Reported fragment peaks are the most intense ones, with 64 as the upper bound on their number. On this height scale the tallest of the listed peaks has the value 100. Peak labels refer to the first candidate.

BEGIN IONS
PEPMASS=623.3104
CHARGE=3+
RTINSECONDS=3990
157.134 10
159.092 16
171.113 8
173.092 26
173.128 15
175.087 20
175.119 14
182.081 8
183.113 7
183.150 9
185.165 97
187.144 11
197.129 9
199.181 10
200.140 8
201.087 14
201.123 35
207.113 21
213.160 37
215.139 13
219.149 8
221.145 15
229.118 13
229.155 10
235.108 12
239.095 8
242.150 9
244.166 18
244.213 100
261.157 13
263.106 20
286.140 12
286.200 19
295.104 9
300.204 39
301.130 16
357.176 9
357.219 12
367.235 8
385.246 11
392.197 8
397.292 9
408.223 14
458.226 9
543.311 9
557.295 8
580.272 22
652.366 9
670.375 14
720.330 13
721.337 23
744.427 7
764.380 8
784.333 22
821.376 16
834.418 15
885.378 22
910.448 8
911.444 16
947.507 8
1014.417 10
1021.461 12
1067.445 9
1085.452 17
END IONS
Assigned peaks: 261.157 (y2) | 408.223 (y3) | 580.272 (y5) | 784.333 (y7) | 885.378 (y8) | 1014.417 (y9) | 1085.452 (y10) | 213.160 (b2) | 385.246 (b4) | 670.375 (b7) | 720.330 (y7-CH4SO) | 821.376 (y8-CH4SO) | 1021.461 (y10-CH4SO) | 1067.445 (y10-H2O) | 367.235 (b4-H2O) | 652.366 (b7-H2O) | 185.165 (a2) | 242.150 (int. GIA) | 286.140 (int. LDG) | 357.176 (int. ALDG)
Best match: VITALDGIAETGM[Oxidation]GDFNK
Certainty: near certain, 99%
Runners-up: none found
Modifications: oxidation on M13
Share of listed intensity explained: 35%
Cleavages seen: 10 of 17
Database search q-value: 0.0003
Protein: Uncharacterized protein (EHI_188820, C4M2U9)
Protein positions: 61-78
Species: Entamoeba histolytica
Observed mass: 1866.909 Da
Order not fixed by the main ion series: V1-I2, T3-A4, L5-G7, G12-M13, G14-D15, N17-K18

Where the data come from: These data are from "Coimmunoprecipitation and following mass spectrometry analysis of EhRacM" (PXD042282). Sample source (organism): Entamoeba histolytica HM-1:IMSS. Sample conditions: strain: HM-1:IMSS; material: trophozoites; genotype: HA-EhRacM overexpression; treatment: DSP crosslinking; medium: BIS medium; extract: anti-HA co-immunoprecipitation eluate. Protease used: trypsin. MS used: Orbitrap Fusion Lumos.